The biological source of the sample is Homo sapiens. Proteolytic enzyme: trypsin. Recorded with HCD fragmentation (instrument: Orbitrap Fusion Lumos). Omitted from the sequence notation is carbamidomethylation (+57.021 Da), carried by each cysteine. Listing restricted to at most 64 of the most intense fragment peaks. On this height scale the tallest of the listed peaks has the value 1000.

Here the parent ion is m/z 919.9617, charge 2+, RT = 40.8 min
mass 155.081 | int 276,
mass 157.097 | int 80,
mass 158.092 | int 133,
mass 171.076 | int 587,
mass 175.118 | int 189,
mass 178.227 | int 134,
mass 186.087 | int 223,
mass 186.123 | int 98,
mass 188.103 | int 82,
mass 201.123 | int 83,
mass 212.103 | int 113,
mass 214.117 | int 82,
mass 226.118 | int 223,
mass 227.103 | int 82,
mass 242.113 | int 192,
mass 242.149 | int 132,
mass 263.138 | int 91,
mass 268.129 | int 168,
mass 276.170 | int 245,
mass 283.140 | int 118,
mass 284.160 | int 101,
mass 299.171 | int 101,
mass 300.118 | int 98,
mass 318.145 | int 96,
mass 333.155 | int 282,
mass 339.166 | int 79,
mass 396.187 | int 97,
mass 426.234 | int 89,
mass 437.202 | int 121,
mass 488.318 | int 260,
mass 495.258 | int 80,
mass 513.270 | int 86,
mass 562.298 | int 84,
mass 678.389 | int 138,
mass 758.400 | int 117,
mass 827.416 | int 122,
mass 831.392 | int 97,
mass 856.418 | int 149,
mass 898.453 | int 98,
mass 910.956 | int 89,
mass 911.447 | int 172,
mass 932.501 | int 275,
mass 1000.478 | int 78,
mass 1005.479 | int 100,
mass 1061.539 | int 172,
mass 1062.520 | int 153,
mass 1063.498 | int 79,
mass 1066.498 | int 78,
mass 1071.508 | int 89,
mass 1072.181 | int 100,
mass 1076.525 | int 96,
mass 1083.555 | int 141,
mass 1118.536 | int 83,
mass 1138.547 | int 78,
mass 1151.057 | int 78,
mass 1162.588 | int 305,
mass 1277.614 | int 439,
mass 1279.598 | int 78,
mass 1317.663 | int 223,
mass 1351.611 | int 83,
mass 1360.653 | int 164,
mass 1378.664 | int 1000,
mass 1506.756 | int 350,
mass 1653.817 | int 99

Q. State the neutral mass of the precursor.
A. Using (m/z − 1.00728) × 2, the mass is 1837.909 Da.

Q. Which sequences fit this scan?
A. NAFKTDTESELDLISR
Assignment confidence: 99%
Other possibilities: -

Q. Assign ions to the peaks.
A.
y12 1378.664
y11 1277.614
y13 1506.756
y10 1162.588
b3 333.155
y8 932.501
y4 488.318
int(FK) 276.170
b2 186.087
y1 175.118
y9 1061.539
p-NH3++ 911.447
y12-H2O 1360.653
a2 158.092
y14++ 827.416
y14 1653.817
p-H2O++ 910.956
b5 562.298
int(IS) 201.123
b12 1351.611

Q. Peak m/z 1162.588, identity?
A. m/z 1162.588 represents y10, namely the last 10 residues (TESELDLISR), charge 1+.

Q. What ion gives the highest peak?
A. m/z 1378.664 is assigned as y12, that is, the last 12 residues (TDTESELDLISR), charge 1+.

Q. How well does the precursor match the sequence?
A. The m/z should be 919.9602 in theory, so the error is +1.7 ppm.